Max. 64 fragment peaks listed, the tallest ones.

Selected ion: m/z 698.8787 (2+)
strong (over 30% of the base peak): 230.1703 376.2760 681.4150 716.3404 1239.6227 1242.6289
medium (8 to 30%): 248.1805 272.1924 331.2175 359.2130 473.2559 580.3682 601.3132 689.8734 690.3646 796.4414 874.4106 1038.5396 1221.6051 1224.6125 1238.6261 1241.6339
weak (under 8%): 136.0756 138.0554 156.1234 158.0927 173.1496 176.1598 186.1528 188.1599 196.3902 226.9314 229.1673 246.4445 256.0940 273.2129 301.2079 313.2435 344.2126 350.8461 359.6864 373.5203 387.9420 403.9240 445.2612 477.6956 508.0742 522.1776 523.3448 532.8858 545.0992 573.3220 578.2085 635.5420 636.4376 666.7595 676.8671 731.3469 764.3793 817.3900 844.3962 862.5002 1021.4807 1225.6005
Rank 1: (tmt)-ENQDTGFK(tmt), probability 99%
Molecular formula: C55[13C]8H99N13[15N]2O20; Calculated mass: 1395.7400 Da; Error: +2.0 ppm; Cleavages seen: 7 of 7; Organism: Homo sapiens; Residues whose order the peaks leave open: none
Annotated peaks: 230.1703 [tag ion], 331.2175 [a1], 359.2130 [b1], 376.2760 [y1], 445.2612 [a2], 473.2559 [b2], 523.3448 [y2], 573.3220 [a3], 580.3682 [y3], 601.3132 [b3], 681.4150 [y4], 689.8734 [p-H2O 2+], 690.3646 [p-NH3 2+], 716.3404 [b4], 796.4414 [y5], 817.3900 [b5], 874.4106 [b6], 1021.4807 [b7], 1038.5396 [y7]

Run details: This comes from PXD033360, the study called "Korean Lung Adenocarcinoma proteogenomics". Taxon: Homo sapiens. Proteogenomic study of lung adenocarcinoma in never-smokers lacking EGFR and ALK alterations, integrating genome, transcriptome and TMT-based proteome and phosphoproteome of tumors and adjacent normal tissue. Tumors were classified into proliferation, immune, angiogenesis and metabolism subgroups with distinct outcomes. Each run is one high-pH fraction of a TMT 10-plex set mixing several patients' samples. Recorded for this sample: material: lung tissue; clinical group: never-smoker lung adenocarcinoma without EGFR or ALK alteration; extract: tryptic peptides, high-pH reversed-phase fraction, global proteome; fraction: 24. Digestion enzyme: trypsin. Data were collected with HCD fragmentation on Q Exactive.